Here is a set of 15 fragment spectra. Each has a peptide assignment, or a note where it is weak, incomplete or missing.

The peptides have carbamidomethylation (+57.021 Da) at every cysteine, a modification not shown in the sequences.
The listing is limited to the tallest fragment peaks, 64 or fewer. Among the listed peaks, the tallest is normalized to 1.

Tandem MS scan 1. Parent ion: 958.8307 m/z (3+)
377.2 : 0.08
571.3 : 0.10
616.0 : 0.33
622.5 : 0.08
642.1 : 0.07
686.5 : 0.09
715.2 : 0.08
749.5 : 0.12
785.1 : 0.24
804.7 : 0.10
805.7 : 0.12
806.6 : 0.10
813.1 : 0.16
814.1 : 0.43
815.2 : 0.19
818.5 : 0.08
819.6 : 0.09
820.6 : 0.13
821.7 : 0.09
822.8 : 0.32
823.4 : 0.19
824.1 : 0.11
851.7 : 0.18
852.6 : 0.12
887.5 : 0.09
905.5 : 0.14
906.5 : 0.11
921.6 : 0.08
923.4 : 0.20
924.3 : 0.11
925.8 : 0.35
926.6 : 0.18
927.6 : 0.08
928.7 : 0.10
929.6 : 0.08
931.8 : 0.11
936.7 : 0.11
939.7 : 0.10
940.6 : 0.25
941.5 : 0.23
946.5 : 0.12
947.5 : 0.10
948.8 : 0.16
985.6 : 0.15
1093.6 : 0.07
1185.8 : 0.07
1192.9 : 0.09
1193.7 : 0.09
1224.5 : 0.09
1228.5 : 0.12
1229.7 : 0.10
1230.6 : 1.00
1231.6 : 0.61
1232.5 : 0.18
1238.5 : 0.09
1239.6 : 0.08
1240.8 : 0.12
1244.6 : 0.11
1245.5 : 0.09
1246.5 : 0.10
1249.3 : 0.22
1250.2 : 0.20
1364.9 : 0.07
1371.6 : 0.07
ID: YGLTIKP(ox)VILAADGSEPDLSEQALTEK
Probability correct: 0.30
Alternatives: something else (0.70)
Identified fragments:
y11: 1230.6
y11 isotope: 1231.6
y23+++ or b16-H2O++: 814.1
y11++: 616.0
b16++: 822.8
y8: 905.5
b24-H2O++: 1240.8
b15-H2O++: 749.5
b13++: 686.5
y8-H2O: 887.5
y7: 818.5
y3: 377.2
b26++: 1364.9
b13: 1371.6
b21++: 1093.6
b11: 1185.8

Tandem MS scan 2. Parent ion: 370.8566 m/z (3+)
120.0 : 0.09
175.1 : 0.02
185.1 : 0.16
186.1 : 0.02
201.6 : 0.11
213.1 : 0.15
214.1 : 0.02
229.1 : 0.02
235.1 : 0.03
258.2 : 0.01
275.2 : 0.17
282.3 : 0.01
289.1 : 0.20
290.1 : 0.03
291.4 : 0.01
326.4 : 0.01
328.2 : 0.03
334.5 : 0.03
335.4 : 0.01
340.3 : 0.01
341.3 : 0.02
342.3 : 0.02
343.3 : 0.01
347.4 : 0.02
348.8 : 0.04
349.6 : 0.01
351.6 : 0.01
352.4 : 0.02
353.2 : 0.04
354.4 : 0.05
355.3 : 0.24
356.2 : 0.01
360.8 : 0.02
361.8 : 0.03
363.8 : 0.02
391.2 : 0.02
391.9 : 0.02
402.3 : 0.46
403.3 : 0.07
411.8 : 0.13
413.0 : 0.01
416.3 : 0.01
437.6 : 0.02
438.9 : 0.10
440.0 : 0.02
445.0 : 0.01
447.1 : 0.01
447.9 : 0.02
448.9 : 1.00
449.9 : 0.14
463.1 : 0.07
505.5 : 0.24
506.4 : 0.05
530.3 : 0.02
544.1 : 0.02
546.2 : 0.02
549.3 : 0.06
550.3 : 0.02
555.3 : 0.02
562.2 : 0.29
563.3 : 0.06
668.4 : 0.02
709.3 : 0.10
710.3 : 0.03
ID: AM(diox)VEVFLNR
Probability correct: 0.85
Alternatives: something else (0.15)
Modified residues: dioxidation on M2
Chemical formula: C48H79N13O15S
Calculated mass: 1109.5539 Da
Bond coverage: 5 of 8
Residues whose order the peaks leave open: A1-M2, V3-E4, N8-R9
Identified fragments:
y3: 402.3
b5: 562.2
b6++: 355.3
y2: 289.1
y4++: 275.2
b7++: 411.8
y3++: 201.6
y7++: 438.9
b6: 709.3
imm(F): 120.0
y3 isotope: 403.3
b4: 463.1
y4: 549.3
b5 isotope: 563.3
b2: 235.1
b6 isotope: 710.3
y4 isotope: 550.3

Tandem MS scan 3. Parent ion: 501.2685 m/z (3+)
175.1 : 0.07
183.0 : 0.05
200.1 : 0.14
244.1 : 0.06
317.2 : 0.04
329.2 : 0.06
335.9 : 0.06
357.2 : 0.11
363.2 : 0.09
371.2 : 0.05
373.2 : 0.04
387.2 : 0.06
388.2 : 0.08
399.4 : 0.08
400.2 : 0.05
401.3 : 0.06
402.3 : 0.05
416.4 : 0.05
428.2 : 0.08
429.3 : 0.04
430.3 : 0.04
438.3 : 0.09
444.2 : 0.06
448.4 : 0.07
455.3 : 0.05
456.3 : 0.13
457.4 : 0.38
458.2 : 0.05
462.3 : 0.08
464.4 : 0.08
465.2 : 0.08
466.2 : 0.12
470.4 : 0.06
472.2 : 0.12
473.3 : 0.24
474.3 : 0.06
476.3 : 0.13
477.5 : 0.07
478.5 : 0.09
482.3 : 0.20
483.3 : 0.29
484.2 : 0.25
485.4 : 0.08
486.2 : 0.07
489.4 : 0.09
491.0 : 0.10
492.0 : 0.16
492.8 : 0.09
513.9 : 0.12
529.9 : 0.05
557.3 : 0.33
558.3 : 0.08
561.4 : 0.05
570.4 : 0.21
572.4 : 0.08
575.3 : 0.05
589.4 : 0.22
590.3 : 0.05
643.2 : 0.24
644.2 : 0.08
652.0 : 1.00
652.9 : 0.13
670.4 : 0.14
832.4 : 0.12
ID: unassigned

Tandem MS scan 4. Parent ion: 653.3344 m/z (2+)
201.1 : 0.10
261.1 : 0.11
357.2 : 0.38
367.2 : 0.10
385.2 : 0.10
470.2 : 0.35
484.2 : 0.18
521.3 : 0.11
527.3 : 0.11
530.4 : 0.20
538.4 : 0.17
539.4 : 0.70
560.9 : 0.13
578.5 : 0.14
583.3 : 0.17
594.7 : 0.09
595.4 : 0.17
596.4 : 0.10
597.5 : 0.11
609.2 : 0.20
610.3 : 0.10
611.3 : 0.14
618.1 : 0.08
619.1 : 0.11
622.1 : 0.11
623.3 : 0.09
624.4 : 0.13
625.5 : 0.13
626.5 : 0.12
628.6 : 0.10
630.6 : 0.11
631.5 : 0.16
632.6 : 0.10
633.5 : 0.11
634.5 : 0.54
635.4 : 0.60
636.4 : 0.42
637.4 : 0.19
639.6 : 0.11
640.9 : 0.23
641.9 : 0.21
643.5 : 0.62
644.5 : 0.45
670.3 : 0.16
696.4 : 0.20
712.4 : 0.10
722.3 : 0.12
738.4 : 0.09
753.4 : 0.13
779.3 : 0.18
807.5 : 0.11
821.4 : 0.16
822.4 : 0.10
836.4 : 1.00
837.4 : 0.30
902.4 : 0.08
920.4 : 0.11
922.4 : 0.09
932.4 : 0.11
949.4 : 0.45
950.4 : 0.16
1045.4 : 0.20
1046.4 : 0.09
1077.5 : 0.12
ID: DIQLGE(me)DFINK
Probability correct: 0.90
Alternatives: nothing close
Modified residues: methylation on E6
Chemical formula: C58H92N14O20
Calculated mass: 1304.6612 Da
Bond coverage: 8 of 10
Residues whose order the peaks leave open: D1-I2, N10-K11
Identified fragments:
y7: 836.4
y9++: 539.4
y8: 949.4
b3: 357.2
b4: 470.2
y7 isotope: 837.4
b9: 1045.4
y6: 779.3
b6: 670.3
y8 isotope: 950.4
y9: 1077.5
b5: 527.3
y2: 261.1
y4: 521.3
b8: 932.4
a2: 201.1
b9 isotope: 1046.4

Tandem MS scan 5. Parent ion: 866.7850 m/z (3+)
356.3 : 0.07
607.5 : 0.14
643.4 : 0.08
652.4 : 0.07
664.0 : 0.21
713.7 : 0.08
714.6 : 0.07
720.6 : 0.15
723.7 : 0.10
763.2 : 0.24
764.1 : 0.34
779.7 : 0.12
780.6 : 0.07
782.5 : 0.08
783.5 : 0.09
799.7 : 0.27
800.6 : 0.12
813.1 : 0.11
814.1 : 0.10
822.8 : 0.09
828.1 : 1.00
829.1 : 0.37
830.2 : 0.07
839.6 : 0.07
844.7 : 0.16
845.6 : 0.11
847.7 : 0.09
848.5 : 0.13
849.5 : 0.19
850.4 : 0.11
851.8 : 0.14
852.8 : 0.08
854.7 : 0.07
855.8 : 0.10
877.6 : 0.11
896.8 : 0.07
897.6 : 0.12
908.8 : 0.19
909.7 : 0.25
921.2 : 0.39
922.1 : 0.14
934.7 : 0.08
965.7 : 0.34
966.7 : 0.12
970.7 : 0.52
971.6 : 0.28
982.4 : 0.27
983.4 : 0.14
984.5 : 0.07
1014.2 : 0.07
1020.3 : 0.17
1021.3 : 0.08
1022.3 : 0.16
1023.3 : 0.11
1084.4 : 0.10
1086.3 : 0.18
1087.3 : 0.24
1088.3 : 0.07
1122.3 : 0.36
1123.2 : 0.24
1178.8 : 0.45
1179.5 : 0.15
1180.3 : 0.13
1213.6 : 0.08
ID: NQLAELIEQIN(deam)ASGYGLTLGVHTR
Probability correct: 0.50
Alternatives: NQLAELIEQ(deam)INASGYGLTLGVHTR (0.30); something else (0.20)
Identified fragments, assuming the first:
y22++: 1178.8
y21++: 1122.3
y18++: 965.7
b17++ or y17++: 908.8
y16++: 844.7
y19++: 1022.3
b16++: 851.8
y7: 783.5
b13++: 713.7
b7: 782.5
b6-NH3: 652.4
b3: 356.3

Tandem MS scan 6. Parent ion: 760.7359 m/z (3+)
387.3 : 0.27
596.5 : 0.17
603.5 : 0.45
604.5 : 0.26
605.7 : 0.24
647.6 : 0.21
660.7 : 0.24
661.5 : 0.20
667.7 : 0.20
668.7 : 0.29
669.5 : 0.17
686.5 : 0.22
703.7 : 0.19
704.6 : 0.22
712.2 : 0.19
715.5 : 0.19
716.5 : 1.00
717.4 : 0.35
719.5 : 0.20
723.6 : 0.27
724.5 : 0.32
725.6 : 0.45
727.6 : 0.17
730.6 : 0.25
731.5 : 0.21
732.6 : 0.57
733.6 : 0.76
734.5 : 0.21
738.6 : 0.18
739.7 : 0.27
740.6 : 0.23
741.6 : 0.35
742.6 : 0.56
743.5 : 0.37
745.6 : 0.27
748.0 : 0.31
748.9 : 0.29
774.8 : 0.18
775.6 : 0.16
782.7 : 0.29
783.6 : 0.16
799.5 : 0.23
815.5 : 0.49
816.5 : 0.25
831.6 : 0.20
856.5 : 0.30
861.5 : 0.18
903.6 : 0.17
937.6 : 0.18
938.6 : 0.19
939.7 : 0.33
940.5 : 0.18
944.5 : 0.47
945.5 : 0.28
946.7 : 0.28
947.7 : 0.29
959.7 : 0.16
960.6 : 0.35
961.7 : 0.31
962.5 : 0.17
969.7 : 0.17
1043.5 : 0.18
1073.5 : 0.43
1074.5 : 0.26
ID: GERPFVLGP(ox)THEEVITDLVR
Probability correct: 0.50
Alternatives: GERPFVLGPTH(ox)EEVITDLVR (0.20); something else (0.30)
Identified fragments, assuming the first:
y6: 716.5
b13++: 733.6
y7: 815.5
y8: 944.5
y5: 603.5
y9: 1073.5
y13++: 741.6
y6 isotope: 717.4
b13-H2O++: 724.5
b8: 856.5
b17++: 947.7
y8 isotope: 945.5
y3: 387.3
y9 isotope: 1074.5
y7 isotope: 816.5
b7: 799.5
b6: 686.5
b17-H2O++: 938.6
y17++: 969.7

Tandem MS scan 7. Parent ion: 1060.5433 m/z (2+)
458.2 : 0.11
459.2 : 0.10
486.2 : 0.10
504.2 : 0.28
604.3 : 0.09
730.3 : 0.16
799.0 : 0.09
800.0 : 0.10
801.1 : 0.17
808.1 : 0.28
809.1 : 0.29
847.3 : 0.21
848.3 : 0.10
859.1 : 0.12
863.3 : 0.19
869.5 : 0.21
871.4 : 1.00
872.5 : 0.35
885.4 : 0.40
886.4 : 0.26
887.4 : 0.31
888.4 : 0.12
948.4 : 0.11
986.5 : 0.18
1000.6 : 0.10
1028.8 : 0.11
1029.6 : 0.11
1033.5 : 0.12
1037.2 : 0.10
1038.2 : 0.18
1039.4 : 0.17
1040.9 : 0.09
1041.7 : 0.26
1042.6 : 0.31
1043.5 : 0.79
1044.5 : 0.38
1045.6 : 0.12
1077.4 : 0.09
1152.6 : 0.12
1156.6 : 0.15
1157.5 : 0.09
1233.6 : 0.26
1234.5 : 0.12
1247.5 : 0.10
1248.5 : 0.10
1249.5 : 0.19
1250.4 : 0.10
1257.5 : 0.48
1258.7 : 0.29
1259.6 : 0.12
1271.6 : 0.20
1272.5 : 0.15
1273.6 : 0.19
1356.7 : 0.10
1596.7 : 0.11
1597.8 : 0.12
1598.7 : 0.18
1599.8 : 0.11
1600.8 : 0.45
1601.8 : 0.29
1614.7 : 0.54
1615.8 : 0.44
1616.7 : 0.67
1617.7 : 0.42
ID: EGAFVP(ox)FVTLGDPGIEQSLK
Probability correct: 0.40
Alternatives: something else (0.60)
Identified fragments:
y8: 871.4
y10: 1043.5
y15: 1616.7
y12: 1257.5
y15 isotope: 1617.7
y10 isotope: 1044.5
y8 isotope: 872.5
y12 isotope: 1258.7
b5: 504.2
b12: 1249.5
b8: 863.3
y9: 986.5
y15-H2O: 1598.7
y11: 1156.6
y15-H2O isotope: 1599.8
b12 isotope: 1250.4
y13: 1356.7
y11 isotope: 1157.5
b10: 1077.4
y5: 604.3

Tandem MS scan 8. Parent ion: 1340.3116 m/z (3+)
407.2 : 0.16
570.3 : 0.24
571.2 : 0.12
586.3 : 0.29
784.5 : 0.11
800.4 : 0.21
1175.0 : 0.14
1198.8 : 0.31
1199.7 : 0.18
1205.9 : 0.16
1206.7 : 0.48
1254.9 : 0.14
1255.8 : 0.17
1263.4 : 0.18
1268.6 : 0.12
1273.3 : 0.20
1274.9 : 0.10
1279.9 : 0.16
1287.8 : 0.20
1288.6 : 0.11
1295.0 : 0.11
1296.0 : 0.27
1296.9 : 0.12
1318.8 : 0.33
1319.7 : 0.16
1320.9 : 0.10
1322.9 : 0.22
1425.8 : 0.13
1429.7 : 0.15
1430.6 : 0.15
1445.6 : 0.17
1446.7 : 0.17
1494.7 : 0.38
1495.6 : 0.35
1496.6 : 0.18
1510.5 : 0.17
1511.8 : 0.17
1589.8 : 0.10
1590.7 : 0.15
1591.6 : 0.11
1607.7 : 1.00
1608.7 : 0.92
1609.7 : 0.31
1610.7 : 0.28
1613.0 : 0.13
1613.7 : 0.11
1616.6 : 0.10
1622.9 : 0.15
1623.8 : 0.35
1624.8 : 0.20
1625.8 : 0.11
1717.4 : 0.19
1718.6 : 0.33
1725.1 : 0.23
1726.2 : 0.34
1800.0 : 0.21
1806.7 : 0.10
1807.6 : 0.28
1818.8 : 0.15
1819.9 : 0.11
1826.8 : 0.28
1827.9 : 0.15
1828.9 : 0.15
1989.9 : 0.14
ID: IAPIFFNTM(ox)EDAGALPIEVDVSNLNM(diox)GDVIDVYPYK
Probability correct: 0.35
Alternatives: something else (0.65)
Identified fragments:
b15: 1607.7
y21++: 1206.7
b14: 1494.7
b14 isotope: 1495.6
y4: 570.3
b17-H2O: 1800.0
b24++: 1287.8
y22++: 1263.4
y12: 1445.6
y12 isotope: 1446.7
y3: 407.2
b15-NH3: 1590.7
y4 isotope: 571.2
b15-NH3 isotope: 1591.6
y6: 784.5
b33++: 1806.7
b15-H2O: 1589.8

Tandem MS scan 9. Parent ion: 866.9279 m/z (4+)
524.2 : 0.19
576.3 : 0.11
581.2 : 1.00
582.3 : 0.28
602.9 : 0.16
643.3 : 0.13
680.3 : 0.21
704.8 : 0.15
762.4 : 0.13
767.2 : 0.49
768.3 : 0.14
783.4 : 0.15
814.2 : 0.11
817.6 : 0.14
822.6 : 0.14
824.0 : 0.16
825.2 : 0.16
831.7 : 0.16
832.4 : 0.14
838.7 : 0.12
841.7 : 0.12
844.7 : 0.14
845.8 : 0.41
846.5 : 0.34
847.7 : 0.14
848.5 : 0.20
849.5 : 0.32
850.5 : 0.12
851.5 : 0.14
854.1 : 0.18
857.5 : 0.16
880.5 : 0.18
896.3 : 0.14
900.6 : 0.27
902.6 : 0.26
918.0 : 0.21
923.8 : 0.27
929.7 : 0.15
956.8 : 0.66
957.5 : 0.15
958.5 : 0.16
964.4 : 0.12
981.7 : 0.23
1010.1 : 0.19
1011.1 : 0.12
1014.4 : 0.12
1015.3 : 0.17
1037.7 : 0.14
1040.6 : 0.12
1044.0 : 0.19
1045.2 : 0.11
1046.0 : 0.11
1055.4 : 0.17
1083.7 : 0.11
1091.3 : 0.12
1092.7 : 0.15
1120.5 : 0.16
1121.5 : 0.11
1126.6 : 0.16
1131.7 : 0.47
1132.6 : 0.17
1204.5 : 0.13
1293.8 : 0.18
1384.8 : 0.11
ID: (ac)-LEYQWTNNIGNANTIGTRPDNGLLSVGVSYR
Probability correct: 0.35
Alternatives: something else (0.65)
Identified fragments:
y5: 581.2
y7: 767.2
y16++: 845.8
y5 isotope: 582.3
y17++: 902.6
y6: 680.3
y4: 524.2
y19++: 1010.1
y8: 880.5
y7 isotope: 768.3
y15++: 817.6
b9: 1204.5
b4: 576.3

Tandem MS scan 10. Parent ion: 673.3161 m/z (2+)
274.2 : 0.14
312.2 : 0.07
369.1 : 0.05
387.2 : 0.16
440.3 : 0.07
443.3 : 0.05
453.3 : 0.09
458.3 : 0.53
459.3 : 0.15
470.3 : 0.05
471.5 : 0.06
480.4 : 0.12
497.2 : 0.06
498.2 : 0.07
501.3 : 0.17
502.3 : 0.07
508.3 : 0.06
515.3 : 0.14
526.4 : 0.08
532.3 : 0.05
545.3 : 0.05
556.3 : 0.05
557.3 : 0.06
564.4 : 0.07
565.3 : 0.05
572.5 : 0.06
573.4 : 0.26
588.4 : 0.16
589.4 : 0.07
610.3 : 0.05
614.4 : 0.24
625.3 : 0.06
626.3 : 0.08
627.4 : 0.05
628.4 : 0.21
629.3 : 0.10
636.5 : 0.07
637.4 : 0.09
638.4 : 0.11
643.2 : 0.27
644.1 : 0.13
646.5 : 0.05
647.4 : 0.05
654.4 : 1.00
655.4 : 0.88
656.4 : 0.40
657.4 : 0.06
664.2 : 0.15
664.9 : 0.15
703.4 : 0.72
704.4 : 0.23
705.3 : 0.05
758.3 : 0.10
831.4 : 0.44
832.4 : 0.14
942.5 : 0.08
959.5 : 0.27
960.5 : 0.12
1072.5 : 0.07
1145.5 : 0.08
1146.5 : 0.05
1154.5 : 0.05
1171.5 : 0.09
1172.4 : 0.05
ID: AEGEQQN(deam)SNLVR
Probability correct: 0.90
Alternatives: AEGEQQNSN(deam)LVR (0.05)
Modified residues: deamidation on N7
Chemical formula: C53H88N18O23
Calculated mass: 1344.6270 Da
Bond coverage: 8 of 11
Residues whose order the peaks leave open: A1-E2, G3-E4, N9-L10
Identified fragments, assuming the first:
y6: 703.4
y7: 831.4
y8: 959.5
b6: 643.2
y10++: 573.4
y6 isotope: 704.4
y4: 501.3
y5: 588.4
b4 or y3: 387.2
parent-H2O++: 664.2
b5: 515.3
y2: 274.2
y7 isotope: 832.4
b6 isotope: 644.1
y8 isotope: 960.5
y8++: 480.4
b7: 758.3
b11: 1171.5
y8-NH3: 942.5
y10: 1145.5
b6-NH3: 626.3
b5-NH3: 498.2
y5 isotope: 589.4
y4 isotope: 502.3
b10: 1072.5
b5-H2O: 497.2
b6-H2O: 625.3
b4-H2O: 369.1
b11 isotope: 1172.4
b11-NH3: 1154.5
y10 isotope: 1146.5

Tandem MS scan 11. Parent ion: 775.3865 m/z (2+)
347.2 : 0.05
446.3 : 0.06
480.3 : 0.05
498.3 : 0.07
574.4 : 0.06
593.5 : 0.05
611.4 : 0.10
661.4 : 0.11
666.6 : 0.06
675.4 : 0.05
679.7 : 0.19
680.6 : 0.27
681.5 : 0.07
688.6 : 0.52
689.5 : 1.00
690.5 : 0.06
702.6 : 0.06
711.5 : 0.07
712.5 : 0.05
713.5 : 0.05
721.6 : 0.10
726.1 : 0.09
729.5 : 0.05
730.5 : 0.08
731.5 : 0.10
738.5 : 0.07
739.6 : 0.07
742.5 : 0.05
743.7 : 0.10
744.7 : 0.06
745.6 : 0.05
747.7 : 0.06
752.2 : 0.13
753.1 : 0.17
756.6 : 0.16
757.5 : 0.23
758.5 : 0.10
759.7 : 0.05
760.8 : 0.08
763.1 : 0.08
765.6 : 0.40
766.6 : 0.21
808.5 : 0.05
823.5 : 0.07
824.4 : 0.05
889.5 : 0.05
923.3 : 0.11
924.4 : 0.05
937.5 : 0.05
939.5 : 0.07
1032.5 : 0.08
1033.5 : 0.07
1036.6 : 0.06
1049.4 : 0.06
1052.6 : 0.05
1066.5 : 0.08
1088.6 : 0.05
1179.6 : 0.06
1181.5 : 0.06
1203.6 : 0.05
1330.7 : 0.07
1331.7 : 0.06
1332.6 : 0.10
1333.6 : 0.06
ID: unidentified

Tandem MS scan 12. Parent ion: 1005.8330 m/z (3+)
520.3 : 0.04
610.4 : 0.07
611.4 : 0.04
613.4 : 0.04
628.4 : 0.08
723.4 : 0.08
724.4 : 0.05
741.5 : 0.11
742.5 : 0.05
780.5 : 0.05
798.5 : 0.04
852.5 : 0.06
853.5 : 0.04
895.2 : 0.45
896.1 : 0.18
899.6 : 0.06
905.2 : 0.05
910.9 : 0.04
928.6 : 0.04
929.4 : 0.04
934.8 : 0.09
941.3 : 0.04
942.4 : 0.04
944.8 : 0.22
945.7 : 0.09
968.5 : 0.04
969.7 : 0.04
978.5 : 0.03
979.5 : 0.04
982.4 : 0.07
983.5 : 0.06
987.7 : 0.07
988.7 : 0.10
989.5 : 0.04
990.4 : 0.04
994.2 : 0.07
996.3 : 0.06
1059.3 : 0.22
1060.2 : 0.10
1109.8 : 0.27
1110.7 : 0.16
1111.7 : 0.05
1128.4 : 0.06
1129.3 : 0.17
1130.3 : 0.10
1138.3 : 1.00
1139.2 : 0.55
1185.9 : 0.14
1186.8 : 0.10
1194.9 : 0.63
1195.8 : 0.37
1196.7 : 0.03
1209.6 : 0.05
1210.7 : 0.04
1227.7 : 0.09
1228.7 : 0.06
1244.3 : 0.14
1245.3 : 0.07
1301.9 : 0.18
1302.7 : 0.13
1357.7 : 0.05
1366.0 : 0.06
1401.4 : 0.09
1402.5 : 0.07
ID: none found

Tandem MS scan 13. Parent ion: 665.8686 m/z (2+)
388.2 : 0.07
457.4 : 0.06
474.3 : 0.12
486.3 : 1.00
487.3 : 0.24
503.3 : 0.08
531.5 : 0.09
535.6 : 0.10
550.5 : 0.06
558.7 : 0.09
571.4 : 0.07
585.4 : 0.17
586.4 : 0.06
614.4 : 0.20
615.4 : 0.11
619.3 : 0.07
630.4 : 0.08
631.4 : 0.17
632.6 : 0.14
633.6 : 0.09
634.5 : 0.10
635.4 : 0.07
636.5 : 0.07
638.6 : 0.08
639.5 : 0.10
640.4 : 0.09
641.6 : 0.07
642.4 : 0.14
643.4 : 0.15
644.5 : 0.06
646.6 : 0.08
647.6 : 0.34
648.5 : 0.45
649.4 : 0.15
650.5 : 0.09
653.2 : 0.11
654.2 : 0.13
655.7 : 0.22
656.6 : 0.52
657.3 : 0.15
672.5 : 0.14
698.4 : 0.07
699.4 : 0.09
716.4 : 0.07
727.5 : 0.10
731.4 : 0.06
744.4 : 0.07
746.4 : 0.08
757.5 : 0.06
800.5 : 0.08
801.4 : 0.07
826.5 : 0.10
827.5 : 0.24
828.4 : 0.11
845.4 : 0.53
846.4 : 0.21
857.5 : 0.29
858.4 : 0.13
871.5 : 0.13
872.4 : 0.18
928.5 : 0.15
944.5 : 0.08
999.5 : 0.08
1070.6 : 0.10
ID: LFAAAGQSVPE(me)VK
Probability correct: 0.85
Alternatives: something else (0.15)
Modified residues: methylation on E11
Chemical formula: C61H99N15O18
Calculated mass: 1329.7293 Da
Bond coverage: 8 of 12
Residues whose order the peaks leave open: L1-F2, P10-K13
Identified fragments:
y4: 486.3
b9: 845.4
parent-H2O++: 656.6
y8: 857.5
b9-H2O: 827.5
y4 isotope: 487.3
b9 isotope: 846.4
y5: 585.4
a7: 631.4
y9: 928.5
b7-NH3: 642.4
y6: 672.5
y8 isotope: 858.4
b5: 474.3
y11: 1070.6
y10: 999.5
y7: 800.5
a6: 503.3
b8: 746.4
y5 isotope: 586.4

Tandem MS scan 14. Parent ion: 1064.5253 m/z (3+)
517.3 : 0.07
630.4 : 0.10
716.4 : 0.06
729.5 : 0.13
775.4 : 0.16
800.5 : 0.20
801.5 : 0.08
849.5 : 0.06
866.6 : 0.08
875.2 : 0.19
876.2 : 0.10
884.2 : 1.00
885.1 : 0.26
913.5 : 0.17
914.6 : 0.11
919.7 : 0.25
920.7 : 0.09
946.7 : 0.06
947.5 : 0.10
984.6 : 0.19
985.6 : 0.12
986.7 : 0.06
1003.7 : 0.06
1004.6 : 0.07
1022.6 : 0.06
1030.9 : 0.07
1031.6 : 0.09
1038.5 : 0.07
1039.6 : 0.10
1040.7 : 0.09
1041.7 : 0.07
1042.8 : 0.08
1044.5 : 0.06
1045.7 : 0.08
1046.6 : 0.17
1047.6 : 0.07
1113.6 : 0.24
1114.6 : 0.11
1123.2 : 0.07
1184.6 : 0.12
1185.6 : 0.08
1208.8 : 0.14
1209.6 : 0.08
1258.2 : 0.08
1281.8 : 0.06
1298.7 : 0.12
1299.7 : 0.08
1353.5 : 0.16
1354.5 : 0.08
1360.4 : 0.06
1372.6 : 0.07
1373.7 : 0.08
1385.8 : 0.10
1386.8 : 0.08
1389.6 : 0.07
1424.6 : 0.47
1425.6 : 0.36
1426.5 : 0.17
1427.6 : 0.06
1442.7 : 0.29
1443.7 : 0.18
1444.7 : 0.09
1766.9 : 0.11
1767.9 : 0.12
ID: GKGM(ox)NTAVGDEGGYAPNLGSNAEALAVIAEAVK isolated at M+1
Probability correct: 0.75
Alternatives: GKGM(ox)NTAVGDEGGYAPNLGSN(deam)AEALAVIAEAVK (0.10); something else (0.15)
Identified fragments, assuming the first:
y18++: 884.2
b15: 1424.6
b15 isotope: 1425.6
y15: 1442.7
y19++: 919.7
y11: 1113.6
y8: 800.5
y10: 984.6
b18++ or y18-H2O++: 875.2
y15 isotope: 1443.7
y9: 913.5
b14: 1353.5
b8: 775.4
y25++: 1208.8
y7: 729.5
y12: 1184.6
y18 isotope: 1767.9
y10 isotope: 985.6
y13: 1298.7
y18: 1766.9
y11 isotope: 1114.6
y9 isotope: 914.6
y6: 630.4
b22++: 1039.6
y14: 1385.8
b14 isotope: 1354.5
y8 isotope: 801.5
y26++: 1258.2
y12 isotope: 1185.6
y13 isotope: 1299.7
y14 isotope: 1386.8
y5: 517.3

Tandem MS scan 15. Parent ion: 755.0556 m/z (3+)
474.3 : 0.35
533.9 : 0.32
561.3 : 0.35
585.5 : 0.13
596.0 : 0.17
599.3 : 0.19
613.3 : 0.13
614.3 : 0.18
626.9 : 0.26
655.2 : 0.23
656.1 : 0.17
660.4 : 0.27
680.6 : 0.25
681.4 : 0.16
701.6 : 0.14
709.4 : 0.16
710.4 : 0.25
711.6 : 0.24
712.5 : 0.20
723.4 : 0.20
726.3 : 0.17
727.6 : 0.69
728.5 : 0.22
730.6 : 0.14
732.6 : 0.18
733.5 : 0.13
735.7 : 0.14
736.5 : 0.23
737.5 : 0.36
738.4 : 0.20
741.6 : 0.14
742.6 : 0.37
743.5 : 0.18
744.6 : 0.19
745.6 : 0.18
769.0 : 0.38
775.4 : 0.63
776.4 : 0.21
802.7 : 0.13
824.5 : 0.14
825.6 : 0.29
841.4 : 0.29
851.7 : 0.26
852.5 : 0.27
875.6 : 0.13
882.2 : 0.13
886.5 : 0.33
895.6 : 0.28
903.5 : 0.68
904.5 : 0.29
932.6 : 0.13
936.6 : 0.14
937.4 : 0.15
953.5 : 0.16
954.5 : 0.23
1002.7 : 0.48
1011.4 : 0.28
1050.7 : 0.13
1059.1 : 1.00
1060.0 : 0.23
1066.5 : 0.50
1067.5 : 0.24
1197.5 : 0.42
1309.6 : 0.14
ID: LTGN(deam)NLLNLGWYQDVSDVLK
Probability correct: 0.45
Alternatives: LTGNN(deam)LLNLGWYQDVSDVLK (0.45)
Identified fragments, assuming the first:
b19++: 1059.1
y8: 903.5
y7: 775.4
y9: 1066.5
b18++: 1002.7
b11: 1197.5
y13++: 769.0
y5: 561.3
y4: 474.3
b16-H2O++ or y8-NH3: 886.5
y9++: 533.9
y14++: 825.6
b8: 841.4
y8 isotope: 904.5
b16++: 895.6
y6: 660.4
y10++: 626.9
b7-NH3: 710.4
y9 isotope: 1067.5
b9: 954.5
y7 isotope: 776.4
b11++: 599.3
b6: 614.3
b7-H2O: 709.4
y11: 1309.6
y15++: 882.2

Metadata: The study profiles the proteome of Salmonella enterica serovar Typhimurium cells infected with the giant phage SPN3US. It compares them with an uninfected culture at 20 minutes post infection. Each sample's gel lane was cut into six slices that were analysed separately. Protein cleavage by trypsin. MS/MS acquired on LTQ Orbitrap Velos. MS2 resolution: low (0.5 m/z tolerance).